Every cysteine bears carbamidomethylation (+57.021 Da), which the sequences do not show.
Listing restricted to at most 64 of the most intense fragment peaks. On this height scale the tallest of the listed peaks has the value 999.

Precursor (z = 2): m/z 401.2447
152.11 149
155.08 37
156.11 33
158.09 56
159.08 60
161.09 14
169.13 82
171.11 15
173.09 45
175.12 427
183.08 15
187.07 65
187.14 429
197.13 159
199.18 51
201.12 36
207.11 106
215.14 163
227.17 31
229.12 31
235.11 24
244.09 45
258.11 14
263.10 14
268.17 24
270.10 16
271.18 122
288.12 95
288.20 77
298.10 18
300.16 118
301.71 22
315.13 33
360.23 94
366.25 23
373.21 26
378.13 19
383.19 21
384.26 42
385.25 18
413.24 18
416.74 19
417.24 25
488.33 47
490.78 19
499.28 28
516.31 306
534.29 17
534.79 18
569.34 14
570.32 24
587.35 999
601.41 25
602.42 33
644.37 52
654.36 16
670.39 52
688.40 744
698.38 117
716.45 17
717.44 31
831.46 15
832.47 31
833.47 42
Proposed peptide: LTADLIR
Confidence: 0.99
Formula: C35H64N10O11; Monoisotopic mass: 800.4756 Da; Mass error: -0.9 ppm; Explained intensity: 77%; Bonds covered: 5 of 6; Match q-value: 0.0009; Source protein: Succinyl-diaminopimelate desuccinylase (dapE, Q5LN80); Residues: 8-14; Taxon: Ruegeria pomeroyi; Neutral mass: 800.475 Da
Annotation:
152.11 149 n/a
155.08 37 int. TA-H2O
156.11 33 n/a
158.09 56 y1-NH3
159.08 60 int. AD-CO
161.09 14 n/a
169.13 82 n/a
171.11 15 n/a
173.09 45 int. TA
175.12 427 y1
183.08 15 n/a
187.07 65 int. AD
187.14 429 a2
197.13 159 b2-H2O
199.18 51 int. LI-CO
201.12 36 int. DL-CO
207.11 106 n/a
215.14 163 b2
227.17 31 int. LI
229.12 31 int. DL
235.11 24 n/a
244.09 45 n/a
258.11 14 n/a
263.10 14 n/a
268.17 24 b3-H2O
270.10 16 n/a
271.18 122 y2-NH3
288.12 95 int. TAD
288.20 77 y2
298.10 18 n/a
300.16 118 int. ADL
301.71 22 n/a
315.13 33 n/a
360.23 94 n/a
366.25 23 n/a
373.21 26 n/a
378.13 19 n/a
383.19 21 b4-H2O
384.26 42 y3-NH3
385.25 18 n/a
413.24 18 int. ADLI
416.74 19 n/a
417.24 25 n/a
488.33 47 n/a
490.78 19 n/a
499.28 28 y4-NH3
516.31 306 y4
534.29 17 n/a
534.79 18 n/a
569.34 14 y5-H2O
570.32 24 y5-NH3
587.35 999 y5
601.41 25 n/a
602.42 33 n/a
644.37 52 n/a
654.36 16 n/a
670.39 52 y6-H2O
688.40 744 y6
698.38 117 n/a
716.45 17 n/a
717.44 31 n/a
831.46 15 n/a
832.47 31 n/a
833.47 42 n/a

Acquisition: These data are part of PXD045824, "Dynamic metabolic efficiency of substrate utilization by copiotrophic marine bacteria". Species in the dataset: Alteromonas macleodii and Ruegeria pomeroyi DSS-3. Experimental condition: strain: DSS-3; material: cells; medium: acetate. Cleaved with trypsin. The instrument used was Orbitrap Fusion.